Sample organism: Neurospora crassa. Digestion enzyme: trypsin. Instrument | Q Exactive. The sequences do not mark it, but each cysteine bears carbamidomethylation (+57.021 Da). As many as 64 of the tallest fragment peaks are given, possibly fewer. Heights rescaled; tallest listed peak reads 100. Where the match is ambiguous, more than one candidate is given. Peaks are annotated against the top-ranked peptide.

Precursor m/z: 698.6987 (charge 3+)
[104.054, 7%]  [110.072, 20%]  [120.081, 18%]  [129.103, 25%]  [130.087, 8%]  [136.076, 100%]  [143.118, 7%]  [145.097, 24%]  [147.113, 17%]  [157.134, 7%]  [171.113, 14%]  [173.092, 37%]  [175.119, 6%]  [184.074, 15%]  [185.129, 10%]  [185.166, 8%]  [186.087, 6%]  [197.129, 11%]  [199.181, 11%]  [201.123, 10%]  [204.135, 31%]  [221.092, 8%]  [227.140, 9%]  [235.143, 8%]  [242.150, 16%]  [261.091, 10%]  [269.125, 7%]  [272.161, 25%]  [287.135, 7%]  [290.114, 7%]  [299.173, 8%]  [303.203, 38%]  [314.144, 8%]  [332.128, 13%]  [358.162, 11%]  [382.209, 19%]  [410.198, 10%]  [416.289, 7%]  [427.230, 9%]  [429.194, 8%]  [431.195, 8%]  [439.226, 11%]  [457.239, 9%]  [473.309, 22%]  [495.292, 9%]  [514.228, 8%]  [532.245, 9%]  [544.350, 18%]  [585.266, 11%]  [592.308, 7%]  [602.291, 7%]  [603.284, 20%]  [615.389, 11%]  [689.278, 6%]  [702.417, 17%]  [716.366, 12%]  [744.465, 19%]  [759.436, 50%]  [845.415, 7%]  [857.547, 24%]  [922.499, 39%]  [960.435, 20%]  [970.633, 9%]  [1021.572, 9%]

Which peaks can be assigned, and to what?
y1 +K at 147.11, y2 +G at 204.14, y3 +V at 303.20, y4 +I at 416.29, y5 +G at 473.31, y6 +A at 544.35, y7 +A at 615.39, y8 +S at 702.42, y9 +G at 759.44, y10 +Y at 922.50, y11 +V at 1021.57, b2 +TA at 173.09, b3 +V at 272.16, b5 +ME at 532.25, b6 +A at 603.28, b7 +L at 716.37, b8 +E at 845.42, b9 +D at 960.44, y1-H2O at 129.10, y1-NH3 at 130.09, b5-H2O at 514.23, b6-H2O at 585.27, a2 at 145.10, int. AV-CO at 143.12, int. AL-CO at 157.13, int. AV at 171.11, int. AL at 185.13, int. YG at 221.09, int. AGI at 242.15, int. ME at 261.09, int. GSAA at 287.14, int. MEA at 332.13, int. LED at 358.16, int. AVME at 431.20, M immonium at 104.05, Y immonium at 136.08

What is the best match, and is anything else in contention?
TAVMEALEDIVYGSAAGIVGK
Certainty: confident, 99%

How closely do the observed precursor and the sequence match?
A theoretical m/z of 698.6978 puts the error at +1.3 ppm.

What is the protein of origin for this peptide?
Amino-acid transporter arg-13 (arg-13, Q01356), residues 37 to 57.

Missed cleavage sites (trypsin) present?
Zero missed sites.

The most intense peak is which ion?
The peak at m/z 136.076 is assigned to Y immonium, which represents the immonium ion of tyrosine.